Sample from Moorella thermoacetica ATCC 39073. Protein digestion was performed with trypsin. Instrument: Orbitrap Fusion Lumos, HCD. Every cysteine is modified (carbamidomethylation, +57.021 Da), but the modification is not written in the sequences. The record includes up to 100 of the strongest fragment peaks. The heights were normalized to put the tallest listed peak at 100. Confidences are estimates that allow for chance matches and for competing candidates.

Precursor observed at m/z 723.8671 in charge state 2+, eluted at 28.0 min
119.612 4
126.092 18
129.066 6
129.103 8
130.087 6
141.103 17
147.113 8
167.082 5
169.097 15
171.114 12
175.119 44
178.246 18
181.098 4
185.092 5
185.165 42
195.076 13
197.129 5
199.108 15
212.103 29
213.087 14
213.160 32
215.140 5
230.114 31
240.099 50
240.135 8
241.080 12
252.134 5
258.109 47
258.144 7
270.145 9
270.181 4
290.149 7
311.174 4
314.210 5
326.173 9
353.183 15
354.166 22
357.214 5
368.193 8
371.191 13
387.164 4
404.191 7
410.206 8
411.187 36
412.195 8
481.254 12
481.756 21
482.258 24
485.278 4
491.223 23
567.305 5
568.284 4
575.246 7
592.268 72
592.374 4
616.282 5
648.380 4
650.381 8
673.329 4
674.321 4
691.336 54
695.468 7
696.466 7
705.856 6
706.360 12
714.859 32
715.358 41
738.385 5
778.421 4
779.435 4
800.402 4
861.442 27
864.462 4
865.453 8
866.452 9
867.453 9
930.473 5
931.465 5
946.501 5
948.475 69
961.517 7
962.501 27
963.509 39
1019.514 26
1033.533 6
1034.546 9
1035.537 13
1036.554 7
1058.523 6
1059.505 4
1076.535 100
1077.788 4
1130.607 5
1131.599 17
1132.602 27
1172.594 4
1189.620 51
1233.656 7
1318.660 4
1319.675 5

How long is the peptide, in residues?
13 residues long.

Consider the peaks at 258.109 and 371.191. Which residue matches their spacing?
Observed 113.082, residue mass 113.084, matched to leucine or isoleucine (L/I).

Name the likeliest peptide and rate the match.
QEIGASK[+42.0106]VTSNDR
Posterior probability: 90%

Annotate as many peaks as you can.
- y1, 175.119
- y2, 290.149
- y3, 404.191
- y4, 491.223
- y5, 592.268
- y6, 691.336
- y7, 861.442
- y8, 948.475
- y9, 1019.514
- y10, 1076.535
- y11, 1189.620
- y12, 1318.660
- b2, 258.109
- b3, 371.191
- y3-NH3, 387.164
- y5-NH3, 575.246
- y6-H2O, 673.329
- y8-H2O, 930.473
- y10-H2O, 1058.523
- y10-NH3, 1059.505
- y11-NH3, 1172.594
- b2-H2O, 240.099
- b2-NH3, 241.080
- b3-H2O, 353.183
- b3-NH3, 354.166
- b4-H2O, 410.206
- b4-NH3, 411.187
- b7-H2O, 738.385
- a2, 230.114
- parent-H2O++, 714.859
- GA internal, 129.066
- IG internal, 171.114
- SK[+42.0106]-H2O internal, 240.135
- SK[+42.0106] internal, 258.144
- K[+42.0106]V internal, 270.181
- SK[+42.0106]V internal, 357.214
- imm(K(ac)-NH3), 126.092
- parent-H2O++ iso1, 715.358

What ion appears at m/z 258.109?
The peak at m/z 258.109 belongs to b2, i.e. the first 2 residues (QE), charge 1+.